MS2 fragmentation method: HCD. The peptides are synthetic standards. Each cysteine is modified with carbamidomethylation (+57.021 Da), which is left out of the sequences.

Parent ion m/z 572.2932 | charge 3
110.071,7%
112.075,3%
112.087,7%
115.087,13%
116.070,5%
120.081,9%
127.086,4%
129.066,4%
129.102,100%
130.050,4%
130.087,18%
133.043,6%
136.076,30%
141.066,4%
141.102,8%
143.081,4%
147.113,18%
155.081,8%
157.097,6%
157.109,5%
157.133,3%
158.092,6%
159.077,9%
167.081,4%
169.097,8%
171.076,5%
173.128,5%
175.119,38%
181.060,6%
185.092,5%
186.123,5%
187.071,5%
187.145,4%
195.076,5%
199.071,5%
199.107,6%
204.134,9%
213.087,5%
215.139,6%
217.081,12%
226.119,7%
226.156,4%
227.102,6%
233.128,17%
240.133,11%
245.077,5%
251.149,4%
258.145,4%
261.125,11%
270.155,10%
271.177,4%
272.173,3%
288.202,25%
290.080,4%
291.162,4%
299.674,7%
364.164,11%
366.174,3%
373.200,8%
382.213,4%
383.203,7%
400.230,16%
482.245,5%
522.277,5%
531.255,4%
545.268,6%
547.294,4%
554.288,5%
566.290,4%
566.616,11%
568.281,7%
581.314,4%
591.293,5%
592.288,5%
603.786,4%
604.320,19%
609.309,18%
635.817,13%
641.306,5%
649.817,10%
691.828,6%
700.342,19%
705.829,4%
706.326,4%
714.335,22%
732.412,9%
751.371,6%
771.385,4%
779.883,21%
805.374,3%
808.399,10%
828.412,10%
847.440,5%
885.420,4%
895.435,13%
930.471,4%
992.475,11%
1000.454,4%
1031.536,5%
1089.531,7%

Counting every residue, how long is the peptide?
Residues: 16.

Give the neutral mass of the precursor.
M = (m/z − 1.00728) × 3 = 1713.858 Da.

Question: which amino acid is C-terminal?
Arginine, symbol R.

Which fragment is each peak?
175.119 -> y1, 136.076 -> imm. Y, 288.202 -> y2, 714.335 -> b14^2+, 779.883 -> y15^2+, 609.309 -> b5-NH3, 895.435 -> y9, 566.616 -> parent-NH3^3+, 992.475 -> y10, 649.817 -> b13^2+, 270.155 -> b4^2+, 808.399 -> y8, 568.281 -> b12^2+, 383.203 -> b3, 112.087 -> imm. R-NH3, 1089.531 -> y11, 545.268 -> y11^2+, 158.092 -> y1-NH3, 751.371 -> y7, 641.306 -> b13-NH3^2+, 157.109 -> y1-H2O, 522.277 -> b4-NH3, 706.326 -> b14-NH3^2+ isotope, 271.177 -> y2-NH3, 705.829 -> b14-NH3^2+, 566.290 -> parent-H2O^3+, 531.255 -> b11-NH3^2+, 366.174 -> b3-NH3

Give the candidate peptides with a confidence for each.
RPERSPPSGGGGYELR (confident)

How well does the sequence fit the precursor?
Using the theoretical m/z of 572.2922, one obtains an error of +1.8 ppm.